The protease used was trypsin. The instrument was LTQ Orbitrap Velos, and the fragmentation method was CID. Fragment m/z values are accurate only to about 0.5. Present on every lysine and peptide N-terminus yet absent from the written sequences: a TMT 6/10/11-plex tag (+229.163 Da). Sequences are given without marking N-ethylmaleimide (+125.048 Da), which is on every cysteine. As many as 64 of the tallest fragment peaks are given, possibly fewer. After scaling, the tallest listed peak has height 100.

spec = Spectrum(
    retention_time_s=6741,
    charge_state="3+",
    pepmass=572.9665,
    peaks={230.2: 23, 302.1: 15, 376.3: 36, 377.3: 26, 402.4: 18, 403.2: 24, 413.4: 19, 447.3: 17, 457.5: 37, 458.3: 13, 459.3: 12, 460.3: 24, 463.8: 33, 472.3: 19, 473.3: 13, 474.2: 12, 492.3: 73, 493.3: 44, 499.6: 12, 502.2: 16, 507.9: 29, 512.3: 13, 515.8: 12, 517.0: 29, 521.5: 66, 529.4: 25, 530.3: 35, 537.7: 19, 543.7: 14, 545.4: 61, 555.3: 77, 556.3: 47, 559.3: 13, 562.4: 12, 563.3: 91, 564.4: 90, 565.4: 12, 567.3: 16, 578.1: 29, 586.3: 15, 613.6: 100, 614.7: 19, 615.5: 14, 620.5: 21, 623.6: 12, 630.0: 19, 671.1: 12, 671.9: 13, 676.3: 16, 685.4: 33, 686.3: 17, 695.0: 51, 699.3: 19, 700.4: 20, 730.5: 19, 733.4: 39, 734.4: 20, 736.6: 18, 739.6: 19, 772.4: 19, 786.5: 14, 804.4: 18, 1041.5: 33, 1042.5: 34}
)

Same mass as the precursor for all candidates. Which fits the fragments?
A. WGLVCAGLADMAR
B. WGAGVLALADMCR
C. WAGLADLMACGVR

A
Tally of matched b and y ions: 12 for A, 3 for B and 4 for C.

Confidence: confident, 99%
Annotated peaks:
492.3 y4
512.3 b7-H2O^2+
517.0 y9^2+
521.5 b7^2+
563.3 y5
567.3 precursor-H2O^3+
578.1 b8^2+
586.3 b3
613.6 b9^2+
671.1 b10^2+
676.3 y6
685.4 b4
686.3 b4 M+1
733.4 y7
734.4 y7 M+1
736.6 b11^2+
804.4 y8
1041.5 b7